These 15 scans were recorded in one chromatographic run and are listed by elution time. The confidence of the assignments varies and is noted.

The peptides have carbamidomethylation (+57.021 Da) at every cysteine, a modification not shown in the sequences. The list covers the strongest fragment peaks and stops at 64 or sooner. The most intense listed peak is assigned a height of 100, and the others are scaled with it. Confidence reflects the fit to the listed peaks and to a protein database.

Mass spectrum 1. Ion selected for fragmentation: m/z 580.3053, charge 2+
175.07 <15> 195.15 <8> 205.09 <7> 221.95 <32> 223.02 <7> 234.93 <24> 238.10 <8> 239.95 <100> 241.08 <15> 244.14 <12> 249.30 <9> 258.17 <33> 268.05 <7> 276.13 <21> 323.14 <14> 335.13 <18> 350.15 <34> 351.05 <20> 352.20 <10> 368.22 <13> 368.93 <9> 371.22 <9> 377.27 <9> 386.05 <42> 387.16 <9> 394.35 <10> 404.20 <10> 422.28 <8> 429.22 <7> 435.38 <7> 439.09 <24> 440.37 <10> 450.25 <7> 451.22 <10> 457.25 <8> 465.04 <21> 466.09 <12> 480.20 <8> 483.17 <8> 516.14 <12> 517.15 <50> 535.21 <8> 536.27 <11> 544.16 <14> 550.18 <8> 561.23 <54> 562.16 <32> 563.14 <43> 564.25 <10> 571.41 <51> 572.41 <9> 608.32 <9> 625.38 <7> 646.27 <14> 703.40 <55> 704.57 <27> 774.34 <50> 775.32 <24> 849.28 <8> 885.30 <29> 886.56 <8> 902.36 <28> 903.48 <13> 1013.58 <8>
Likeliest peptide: EKQAGELQEK
Estimated confidence: 0.99
Could also be: none
Modifications: none; Formula: C48H82N14O19; Theoretical neutral mass: 1158.5881 Da
Explained peaks:
* 239.95 = b2-18
* 258.17 = b2
* 276.13 = y2
* 368.22 = b3-18
* 386.05 = b3
* 387.16 = b3 M+1
* 404.20 = y3
* 429.22 = a4
* 439.09 = b4-18
* 457.25 = b4
* 517.15 = y4
* 571.41 = precursor-18^2
* 625.38 = b6-18
* 646.27 = y5
* 703.40 = y6
* 704.57 = y6 M+1
* 774.34 = y7
* 775.32 = y7 M+1
* 885.30 = y8-17
* 902.36 = y8
* 903.48 = y8 M+1
* 1013.58 = b9

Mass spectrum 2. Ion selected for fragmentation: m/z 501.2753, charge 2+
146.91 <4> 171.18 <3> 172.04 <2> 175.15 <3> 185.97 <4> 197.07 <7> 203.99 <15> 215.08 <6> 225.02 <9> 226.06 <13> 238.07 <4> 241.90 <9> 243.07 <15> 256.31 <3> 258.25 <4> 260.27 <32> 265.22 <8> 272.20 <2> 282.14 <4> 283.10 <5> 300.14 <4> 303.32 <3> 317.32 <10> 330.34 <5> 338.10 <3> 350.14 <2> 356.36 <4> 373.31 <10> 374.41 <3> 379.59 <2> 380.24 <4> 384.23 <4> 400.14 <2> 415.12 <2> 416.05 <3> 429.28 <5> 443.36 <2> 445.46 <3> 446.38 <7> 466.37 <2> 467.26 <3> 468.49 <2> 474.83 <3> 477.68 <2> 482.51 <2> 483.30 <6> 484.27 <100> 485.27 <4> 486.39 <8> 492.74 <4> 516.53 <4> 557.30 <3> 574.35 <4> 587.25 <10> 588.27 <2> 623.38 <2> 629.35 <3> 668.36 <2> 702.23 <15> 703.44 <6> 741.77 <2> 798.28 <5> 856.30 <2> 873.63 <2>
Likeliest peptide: GNKDAAAAVGK
Estimated confidence: 0.99
Could also be: none
Modifications: none; Formula: C41H72N14O15; Theoretical neutral mass: 1000.5302 Da
Explained peaks:
* 146.91 = y1
* 185.97 = y2-18
* 203.99 = y2
* 282.14 = b3-18
* 283.10 = b3-17
* 300.14 = b3
* 415.12 = b4
* 557.30 = b6
* 587.25 = y7
* 588.27 = y7 M+1
* 702.23 = y8
* 798.28 = b9

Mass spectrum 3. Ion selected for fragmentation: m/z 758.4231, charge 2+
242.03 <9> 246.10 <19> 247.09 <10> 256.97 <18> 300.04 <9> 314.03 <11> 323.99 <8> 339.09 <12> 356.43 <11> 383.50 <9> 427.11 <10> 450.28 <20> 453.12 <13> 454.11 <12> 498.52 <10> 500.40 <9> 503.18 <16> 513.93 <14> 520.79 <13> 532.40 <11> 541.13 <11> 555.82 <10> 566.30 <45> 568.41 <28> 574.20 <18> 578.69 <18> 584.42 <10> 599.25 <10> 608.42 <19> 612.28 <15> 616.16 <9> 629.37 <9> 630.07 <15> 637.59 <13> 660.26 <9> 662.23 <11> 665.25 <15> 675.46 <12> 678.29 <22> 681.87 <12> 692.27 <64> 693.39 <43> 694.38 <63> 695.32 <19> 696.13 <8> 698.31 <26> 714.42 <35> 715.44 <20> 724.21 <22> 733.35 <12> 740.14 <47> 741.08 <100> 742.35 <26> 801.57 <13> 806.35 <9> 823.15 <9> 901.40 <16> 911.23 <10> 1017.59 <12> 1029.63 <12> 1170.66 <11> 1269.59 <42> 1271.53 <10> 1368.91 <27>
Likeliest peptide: IQQQQRETSAVVK with an M+1 precursor
Estimated confidence: 0.99
Could also be: none
Modifications: none; Formula: C63H111N21O22; Theoretical neutral mass: 1513.8213 Da
Explained peaks:
* 242.03 = b2
* 246.10 = y2
* 503.18 = y5
* 692.27 = y12-18^2
* 733.35 = y7
* 911.23 = b7
* 1017.59 = y9
* 1170.66 = b10
* 1269.59 = b11

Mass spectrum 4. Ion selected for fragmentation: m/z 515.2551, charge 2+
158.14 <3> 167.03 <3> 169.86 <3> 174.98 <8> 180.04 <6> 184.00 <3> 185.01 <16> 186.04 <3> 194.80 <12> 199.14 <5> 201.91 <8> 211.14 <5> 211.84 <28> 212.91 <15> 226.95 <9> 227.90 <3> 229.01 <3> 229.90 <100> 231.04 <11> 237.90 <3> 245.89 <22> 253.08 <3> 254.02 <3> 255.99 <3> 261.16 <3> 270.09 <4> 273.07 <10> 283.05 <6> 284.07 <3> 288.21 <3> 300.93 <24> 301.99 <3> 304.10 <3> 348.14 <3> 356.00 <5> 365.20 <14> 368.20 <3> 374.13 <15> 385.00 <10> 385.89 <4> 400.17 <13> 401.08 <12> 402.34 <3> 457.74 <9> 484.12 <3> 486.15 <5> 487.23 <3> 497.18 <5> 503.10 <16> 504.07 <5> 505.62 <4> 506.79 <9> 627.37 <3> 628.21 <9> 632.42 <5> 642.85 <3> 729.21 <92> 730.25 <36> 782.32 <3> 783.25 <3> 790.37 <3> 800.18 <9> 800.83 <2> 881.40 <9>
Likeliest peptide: DNAPEEKAR
Estimated confidence: 0.99
Could also be: none
Modifications: none; Formula: C41H68N14O17; Theoretical neutral mass: 1028.4887 Da
Explained peaks:
* 174.98 = y1
* 201.91 = a2
* 211.84 = b2-18
* 229.90 = b2
* 245.89 = y2
* 273.07 = a3
* 300.93 = b3
* 365.20 = y6^2
* 374.13 = y3
* 457.74 = y8^2
* 486.15 = y4-17
* 503.10 = y4
* 504.07 = y4 M+1
* 729.21 = y6
* 730.25 = y6 M+1
* 782.32 = y7-18
* 800.18 = y7

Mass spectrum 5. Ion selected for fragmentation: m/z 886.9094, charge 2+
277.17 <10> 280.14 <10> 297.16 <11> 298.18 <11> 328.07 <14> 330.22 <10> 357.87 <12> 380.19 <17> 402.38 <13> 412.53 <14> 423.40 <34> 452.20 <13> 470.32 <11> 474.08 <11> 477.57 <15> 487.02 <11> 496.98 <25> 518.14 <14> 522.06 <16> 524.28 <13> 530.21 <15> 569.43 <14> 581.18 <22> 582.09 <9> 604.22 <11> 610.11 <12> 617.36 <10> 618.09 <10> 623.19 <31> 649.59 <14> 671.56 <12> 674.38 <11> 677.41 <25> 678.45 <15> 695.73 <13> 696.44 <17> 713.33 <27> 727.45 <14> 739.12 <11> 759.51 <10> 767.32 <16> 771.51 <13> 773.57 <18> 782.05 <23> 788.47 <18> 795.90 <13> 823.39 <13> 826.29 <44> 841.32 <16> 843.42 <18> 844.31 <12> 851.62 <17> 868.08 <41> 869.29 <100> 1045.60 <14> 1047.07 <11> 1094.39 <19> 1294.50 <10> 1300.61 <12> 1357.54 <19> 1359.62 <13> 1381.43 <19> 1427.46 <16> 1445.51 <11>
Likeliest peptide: AKQSPNTM[+15.9949]SDMAAFEK with an M+1 precursor
Estimated confidence: 0.35
Could also be: none
Explained peaks:
* 328.07 = b3
* 423.40 = y3
* 696.44 = y6
* 727.45 = b7
* 1045.60 = y9
* 1357.54 = y12

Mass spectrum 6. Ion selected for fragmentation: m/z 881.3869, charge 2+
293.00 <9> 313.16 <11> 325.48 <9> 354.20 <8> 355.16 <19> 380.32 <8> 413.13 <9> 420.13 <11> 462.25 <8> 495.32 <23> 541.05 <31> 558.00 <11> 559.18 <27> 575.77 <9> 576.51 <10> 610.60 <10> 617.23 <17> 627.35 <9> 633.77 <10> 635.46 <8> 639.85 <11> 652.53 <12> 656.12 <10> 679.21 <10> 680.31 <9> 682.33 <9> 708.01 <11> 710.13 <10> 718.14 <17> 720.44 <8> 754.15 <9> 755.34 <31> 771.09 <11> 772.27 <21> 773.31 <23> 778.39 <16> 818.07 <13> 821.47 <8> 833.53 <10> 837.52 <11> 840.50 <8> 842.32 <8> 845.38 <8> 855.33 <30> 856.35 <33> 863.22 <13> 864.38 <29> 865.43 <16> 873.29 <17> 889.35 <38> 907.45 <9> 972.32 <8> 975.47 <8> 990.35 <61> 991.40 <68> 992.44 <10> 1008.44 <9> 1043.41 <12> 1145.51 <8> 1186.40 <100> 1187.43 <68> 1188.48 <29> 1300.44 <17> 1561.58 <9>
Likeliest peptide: GMGESNPVTGNTCD[-18.0106]NVK
Estimated confidence: 0.35
Could also be: none
Explained peaks:
* 559.18 = b6-17
* 617.23 = y5
* 656.12 = b7-17
* 718.14 = y6
* 754.15 = b8-18
* 772.27 = b8
* 845.38 = a9
* 855.33 = b9-18
* 856.35 = b9-17
* 873.29 = b9
* 889.35 = y8
* 972.32 = y9-18
* 990.35 = y9
* 1145.51 = b12
* 1186.40 = y11
* 1187.43 = y11 M+1
* 1300.44 = y12

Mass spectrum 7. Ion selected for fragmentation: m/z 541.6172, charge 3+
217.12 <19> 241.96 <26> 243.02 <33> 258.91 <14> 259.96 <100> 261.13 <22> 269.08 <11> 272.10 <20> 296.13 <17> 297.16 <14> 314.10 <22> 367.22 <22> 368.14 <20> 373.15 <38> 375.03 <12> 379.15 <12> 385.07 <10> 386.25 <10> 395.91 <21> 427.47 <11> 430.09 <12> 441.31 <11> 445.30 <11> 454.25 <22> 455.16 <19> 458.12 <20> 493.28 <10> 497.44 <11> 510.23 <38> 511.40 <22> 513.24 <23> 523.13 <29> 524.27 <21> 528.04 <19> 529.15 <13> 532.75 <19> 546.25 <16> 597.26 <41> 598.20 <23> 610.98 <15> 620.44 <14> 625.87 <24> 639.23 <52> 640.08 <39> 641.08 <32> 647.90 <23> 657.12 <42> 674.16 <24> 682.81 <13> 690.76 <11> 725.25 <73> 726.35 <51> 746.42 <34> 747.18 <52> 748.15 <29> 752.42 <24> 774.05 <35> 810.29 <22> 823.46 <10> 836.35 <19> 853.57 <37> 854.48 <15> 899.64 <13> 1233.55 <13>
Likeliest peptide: MQ[-17.0265]AASGQLQQSHLLK
Estimated confidence: 0.75
Could also be: none
Explained peaks:
* 243.02 = b2
* 259.96 = y2
* 314.10 = b3
* 373.15 = y3
* 385.07 = b4
* 427.47 = y7^2
* 510.23 = y4
* 597.26 = y5
* 625.87 = b12^2
* 657.12 = b7
* 690.76 = y13^2
* 725.25 = y6
* 746.42 = y14^2
* 836.35 = y7-17
* 853.57 = y7
* 854.48 = y7 M+1

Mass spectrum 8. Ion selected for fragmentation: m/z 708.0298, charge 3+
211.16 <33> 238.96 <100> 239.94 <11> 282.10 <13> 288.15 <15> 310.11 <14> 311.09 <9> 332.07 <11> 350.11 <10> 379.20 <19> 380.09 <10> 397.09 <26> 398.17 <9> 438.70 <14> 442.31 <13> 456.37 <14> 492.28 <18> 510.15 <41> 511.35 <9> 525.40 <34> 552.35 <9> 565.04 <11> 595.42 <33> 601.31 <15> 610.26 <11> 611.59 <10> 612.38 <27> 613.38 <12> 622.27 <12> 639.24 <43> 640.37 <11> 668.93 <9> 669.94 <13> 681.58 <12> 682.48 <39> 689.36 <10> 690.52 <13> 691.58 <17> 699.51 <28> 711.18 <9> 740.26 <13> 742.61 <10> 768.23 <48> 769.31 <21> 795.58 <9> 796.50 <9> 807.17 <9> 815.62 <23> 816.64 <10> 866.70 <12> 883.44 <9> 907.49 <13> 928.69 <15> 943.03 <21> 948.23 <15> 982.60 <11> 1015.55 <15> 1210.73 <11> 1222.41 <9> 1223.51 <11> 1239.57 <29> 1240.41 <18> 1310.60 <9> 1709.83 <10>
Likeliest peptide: QQAS[-18.0106]LEEQNNDALSPAIRR
Estimated confidence: 0.55
Could also be: QQASLEEQNND[-18.0106]ALSPAIRR (confidence 0.25)
The doubt is over which residue is modified.
Explained peaks (top candidate):
* 238.96 = b2-18
* 310.11 = b3-18
* 350.11 = y6^2
* 379.20 = b4-18
* 397.09 = b4
* 398.17 = b4 M+1
* 442.31 = y8^2
* 492.28 = b5-18
* 510.15 = b5
* 612.38 = y5
* 613.38 = y5 M+1
* 622.27 = b6-17
* 639.24 = b6
* 640.37 = b6 M+1
* 668.93 = y12-18^2
* 699.51 = y6
* 740.26 = a7
* 742.61 = y13^2
* 768.23 = b7
* 769.31 = b7 M+1
* 795.58 = b15-18^2 or y7-17
* 807.17 = y14^2
* 883.44 = y8
* 1239.57 = b11
* 1240.41 = b11 M+1
* 1310.60 = b12

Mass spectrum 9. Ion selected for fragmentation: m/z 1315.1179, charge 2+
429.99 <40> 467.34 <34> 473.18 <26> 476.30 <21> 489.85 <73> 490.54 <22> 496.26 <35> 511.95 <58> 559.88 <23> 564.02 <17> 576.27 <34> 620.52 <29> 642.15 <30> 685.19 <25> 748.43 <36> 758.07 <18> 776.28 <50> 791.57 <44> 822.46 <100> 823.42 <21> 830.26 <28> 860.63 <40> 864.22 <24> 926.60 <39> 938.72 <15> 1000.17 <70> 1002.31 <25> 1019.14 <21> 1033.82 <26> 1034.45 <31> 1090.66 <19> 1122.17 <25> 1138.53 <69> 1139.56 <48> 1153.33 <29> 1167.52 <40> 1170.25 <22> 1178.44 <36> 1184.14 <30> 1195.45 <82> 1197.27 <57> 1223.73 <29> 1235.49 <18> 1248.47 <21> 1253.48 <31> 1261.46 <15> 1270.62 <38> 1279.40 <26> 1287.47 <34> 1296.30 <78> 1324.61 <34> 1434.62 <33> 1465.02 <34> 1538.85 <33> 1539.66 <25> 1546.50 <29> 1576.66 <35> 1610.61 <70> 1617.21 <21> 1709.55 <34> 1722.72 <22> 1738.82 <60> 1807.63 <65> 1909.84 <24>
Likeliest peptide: NYETPDAVEASQKGSNDFVTNVDK with an M+1 precursor
Estimated confidence: 0.85
Could also be: none
Modifications: none; Formula: C111H170N30O44; Theoretical neutral mass: 2627.1987 Da
Explained peaks:
* 576.27 = y5
* 822.46 = y7
* 823.42 = y7 M+1
* 1002.31 = b9-17
* 1090.66 = b10
* 1138.53 = y10
* 1139.56 = y10 M+1
* 1184.14 = b22^2
* 1195.45 = y11
* 1538.85 = y14
* 1539.66 = y14 M+1
* 1738.82 = y16

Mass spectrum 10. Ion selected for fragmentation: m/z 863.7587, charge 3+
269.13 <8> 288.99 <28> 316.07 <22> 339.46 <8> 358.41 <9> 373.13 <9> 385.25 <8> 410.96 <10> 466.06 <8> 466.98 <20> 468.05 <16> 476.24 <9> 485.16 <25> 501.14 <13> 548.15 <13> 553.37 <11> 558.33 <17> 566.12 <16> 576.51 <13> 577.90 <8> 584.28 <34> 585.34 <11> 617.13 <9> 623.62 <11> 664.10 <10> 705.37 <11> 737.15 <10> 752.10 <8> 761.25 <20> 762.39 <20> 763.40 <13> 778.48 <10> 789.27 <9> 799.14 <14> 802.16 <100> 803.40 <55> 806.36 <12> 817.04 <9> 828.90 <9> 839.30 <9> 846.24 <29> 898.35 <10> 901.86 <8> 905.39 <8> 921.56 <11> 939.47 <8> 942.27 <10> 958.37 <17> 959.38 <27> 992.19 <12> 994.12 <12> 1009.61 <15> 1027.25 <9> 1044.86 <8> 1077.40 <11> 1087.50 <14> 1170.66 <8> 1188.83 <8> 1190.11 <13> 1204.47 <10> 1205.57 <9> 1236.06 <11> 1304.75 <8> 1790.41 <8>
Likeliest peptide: NN[-17.0265]GSEVQSLDPHKIEGVPESNISR
Estimated confidence: 0.35
Could also be: N[-17.0265]NGSEVQSLDPHKIEGVPESNISR (confidence 0.35)
The doubt is over which residue is modified.
Explained peaks (top candidate):
* 269.13 = b3
* 466.98 = b5-18
* 485.16 = b5
* 558.33 = y5-18
* 566.12 = b6-18
* 576.51 = y5
* 584.28 = b6
* 585.34 = b6 M+1
* 705.37 = y6
* 752.10 = b14^2
* 799.14 = b8
* 802.16 = y7
* 839.30 = y15^2
* 939.47 = y17^2
* 958.37 = y9
* 1027.25 = b10
* 1044.86 = y19-17^2
* 1087.50 = y10

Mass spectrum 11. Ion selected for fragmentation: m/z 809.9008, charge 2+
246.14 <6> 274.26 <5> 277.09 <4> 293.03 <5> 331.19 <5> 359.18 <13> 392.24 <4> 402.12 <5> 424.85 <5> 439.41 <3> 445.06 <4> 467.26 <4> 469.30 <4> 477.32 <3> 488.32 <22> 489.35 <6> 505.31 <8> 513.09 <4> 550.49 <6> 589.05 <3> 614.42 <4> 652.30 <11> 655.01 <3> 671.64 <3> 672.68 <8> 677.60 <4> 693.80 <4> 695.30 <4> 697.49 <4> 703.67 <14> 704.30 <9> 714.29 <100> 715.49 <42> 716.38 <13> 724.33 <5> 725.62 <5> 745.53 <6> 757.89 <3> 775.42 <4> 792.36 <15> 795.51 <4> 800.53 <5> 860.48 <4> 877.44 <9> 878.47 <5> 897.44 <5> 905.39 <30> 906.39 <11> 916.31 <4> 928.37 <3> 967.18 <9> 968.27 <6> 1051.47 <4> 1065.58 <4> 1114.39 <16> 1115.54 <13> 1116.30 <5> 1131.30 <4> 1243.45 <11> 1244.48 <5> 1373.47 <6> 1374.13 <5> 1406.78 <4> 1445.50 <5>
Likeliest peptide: VLYEM[+15.9949]D[-18.0106]GVPEELAR
Estimated confidence: 0.70
Could also be: none
Explained peaks:
* 246.14 = y2
* 359.18 = y3
* 477.32 = a4
* 488.32 = y4
* 489.35 = y4 M+1
* 505.31 = b4
* 652.30 = b5
* 703.67 = y12^2
* 714.29 = y6
* 795.51 = y7-18
* 877.44 = a8
* 905.39 = b8
* 906.39 = b8 M+1
* 967.18 = y9
* 968.27 = y9 M+1
* 1114.39 = y10
* 1115.54 = y10 M+1
* 1131.30 = b10
* 1243.45 = y11
* 1244.48 = y11 M+1
* 1373.47 = b12

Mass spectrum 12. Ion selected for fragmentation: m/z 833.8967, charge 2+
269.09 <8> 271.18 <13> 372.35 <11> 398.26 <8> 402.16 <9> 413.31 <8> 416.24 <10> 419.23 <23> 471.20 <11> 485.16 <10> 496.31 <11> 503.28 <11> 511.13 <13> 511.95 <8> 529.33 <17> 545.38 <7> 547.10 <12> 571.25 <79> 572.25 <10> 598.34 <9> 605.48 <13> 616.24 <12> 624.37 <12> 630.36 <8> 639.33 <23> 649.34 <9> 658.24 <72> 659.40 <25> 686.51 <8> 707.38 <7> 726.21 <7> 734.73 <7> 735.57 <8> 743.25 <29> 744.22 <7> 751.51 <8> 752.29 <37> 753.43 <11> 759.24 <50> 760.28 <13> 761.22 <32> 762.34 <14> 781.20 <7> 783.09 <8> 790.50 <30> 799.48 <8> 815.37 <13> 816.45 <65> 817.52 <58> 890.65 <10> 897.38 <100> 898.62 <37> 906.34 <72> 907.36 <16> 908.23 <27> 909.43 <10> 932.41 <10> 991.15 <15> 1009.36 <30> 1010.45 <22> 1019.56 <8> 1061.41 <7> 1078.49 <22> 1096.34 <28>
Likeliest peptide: N[-17.0265]GYQDSLFTSPEVAR
Estimated confidence: 0.30
Could also be: NGYQ[-17.0265]DSLFTSPEVAR (confidence 0.05)
The doubt is over which residue is modified.
Explained peaks (top candidate):
* 571.25 = y5
* 572.25 = y5 M+1
* 658.24 = y6
* 659.40 = y6 M+1
* 743.25 = b7-18
* 759.24 = y7
* 760.28 = y7 M+1
* 761.22 = b7
* 762.34 = b7 M+1
* 906.34 = y8
* 907.36 = y8 M+1
* 908.23 = b8
* 1009.36 = b9
* 1010.45 = b9 M+1
* 1019.56 = y9
* 1096.34 = b10

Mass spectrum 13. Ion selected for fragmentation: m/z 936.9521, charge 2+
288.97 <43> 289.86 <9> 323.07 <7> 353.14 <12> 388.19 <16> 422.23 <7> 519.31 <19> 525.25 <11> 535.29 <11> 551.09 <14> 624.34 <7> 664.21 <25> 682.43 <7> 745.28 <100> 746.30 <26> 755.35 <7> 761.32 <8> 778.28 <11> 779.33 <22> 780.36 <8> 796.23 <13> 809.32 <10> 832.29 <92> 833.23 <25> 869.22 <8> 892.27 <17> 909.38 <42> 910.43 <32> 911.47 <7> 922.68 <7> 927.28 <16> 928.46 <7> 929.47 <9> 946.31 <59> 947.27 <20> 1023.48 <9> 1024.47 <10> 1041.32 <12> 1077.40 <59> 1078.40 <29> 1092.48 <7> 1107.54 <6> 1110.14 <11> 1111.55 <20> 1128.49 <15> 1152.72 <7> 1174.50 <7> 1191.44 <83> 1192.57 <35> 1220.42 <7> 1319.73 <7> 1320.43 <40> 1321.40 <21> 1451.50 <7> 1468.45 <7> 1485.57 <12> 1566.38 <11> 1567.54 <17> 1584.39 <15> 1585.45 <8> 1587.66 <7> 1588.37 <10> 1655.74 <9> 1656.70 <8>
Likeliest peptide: ATID[-18.0106]GLENMNSPEMVAAK
Estimated confidence: 0.55
Could also be: AT[-18.0106]IDGLENMNSPEMVAAK (confidence 0.35)
The doubt is over which residue is modified.
Explained peaks (top candidate):
* 288.97 = y3
* 388.19 = y4
* 422.23 = b5-18
* 519.31 = y5
* 525.25 = a6
* 535.29 = b6-18
* 664.21 = b7-18
* 682.43 = b7
* 745.28 = y7
* 746.30 = y7 M+1
* 778.28 = b8-18
* 779.33 = b8-17
* 780.36 = b8-17 M+1
* 796.23 = b8
* 832.29 = y8
* 833.23 = y8 M+1
* 892.27 = y17-18^2
* 909.38 = b9-18
* 927.28 = b9
* 928.46 = b9 M+1
* 946.31 = y9
* 947.27 = y9 M+1
* 1041.32 = b10
* 1077.40 = y10
* 1078.40 = y10 M+1
* 1128.49 = b11
* 1174.50 = y11-17
* 1191.44 = y11
* 1192.57 = y11 M+1
* 1320.43 = y12
* 1321.40 = y12 M+1
* 1468.45 = b14-17
* 1485.57 = b14
* 1567.54 = b15-17
* 1587.66 = y15
* 1655.74 = b16
* 1656.70 = b16 M+1

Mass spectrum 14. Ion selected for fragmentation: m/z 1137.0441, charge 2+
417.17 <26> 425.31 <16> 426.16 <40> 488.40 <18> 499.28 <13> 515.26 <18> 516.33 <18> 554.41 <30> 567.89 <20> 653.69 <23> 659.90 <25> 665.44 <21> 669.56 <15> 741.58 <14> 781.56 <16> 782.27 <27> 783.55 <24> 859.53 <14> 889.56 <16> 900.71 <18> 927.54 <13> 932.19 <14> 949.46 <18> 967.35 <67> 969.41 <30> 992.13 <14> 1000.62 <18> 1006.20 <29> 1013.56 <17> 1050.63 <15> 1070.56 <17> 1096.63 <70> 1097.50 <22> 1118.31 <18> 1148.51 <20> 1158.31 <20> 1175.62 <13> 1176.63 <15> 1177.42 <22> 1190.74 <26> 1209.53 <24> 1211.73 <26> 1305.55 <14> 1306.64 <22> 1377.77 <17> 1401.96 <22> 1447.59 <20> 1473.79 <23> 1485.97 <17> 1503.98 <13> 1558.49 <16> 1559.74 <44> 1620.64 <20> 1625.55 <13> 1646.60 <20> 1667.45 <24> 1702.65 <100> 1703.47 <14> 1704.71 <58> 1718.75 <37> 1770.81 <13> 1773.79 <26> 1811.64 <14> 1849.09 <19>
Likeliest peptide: ATIVNAGSSDFLEGEQVEYSR with an M+1 precursor
Estimated confidence: 0.85
Could also be: none
Modifications: none; Formula: C97H150N26O37; Theoretical neutral mass: 2271.0655 Da
Explained peaks:
* 425.31 = y3
* 499.28 = b5
* 554.41 = y4
* 781.56 = y6
* 783.55 = b9-18
* 949.46 = y8-18
* 967.35 = y8
* 1050.63 = y19^2
* 1096.63 = y9
* 1097.50 = y9 M+1
* 1176.63 = b12
* 1209.53 = y10
* 1305.55 = b13
* 1473.79 = b15-18
* 1558.49 = y13
* 1702.65 = y15
* 1703.47 = y15 M+1
* 1718.75 = b17
* 1773.79 = y16

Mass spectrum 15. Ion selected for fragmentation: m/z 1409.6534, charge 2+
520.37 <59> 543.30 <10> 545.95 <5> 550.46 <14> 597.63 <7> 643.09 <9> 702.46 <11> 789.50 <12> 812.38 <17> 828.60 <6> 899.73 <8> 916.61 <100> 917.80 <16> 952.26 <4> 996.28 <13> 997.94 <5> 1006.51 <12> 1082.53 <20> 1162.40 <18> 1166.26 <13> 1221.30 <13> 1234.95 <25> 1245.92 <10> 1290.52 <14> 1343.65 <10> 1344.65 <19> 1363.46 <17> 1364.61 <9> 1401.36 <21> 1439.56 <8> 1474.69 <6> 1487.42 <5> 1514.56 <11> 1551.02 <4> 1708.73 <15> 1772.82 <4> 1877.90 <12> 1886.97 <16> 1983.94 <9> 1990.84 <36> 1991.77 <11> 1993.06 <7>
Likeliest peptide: LFMMFASPADMTLEWQESGVEGANR with an M+1 precursor
Estimated confidence: 0.75
Could also be: none
Explained peaks:
* 702.46 = y7
* 789.50 = y8
* 828.60 = b7
* 1343.65 = b12
* 1344.65 = y12-17
* 1474.69 = y13

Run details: Sampled organism(s): Escherichia coli. Sample details: material: cells. Protease for the digest: trypsin. Acquired on LTQ Orbitrap Elite with CID. Low-resolution MS/MS; allow 0.5 m/z on fragment masses.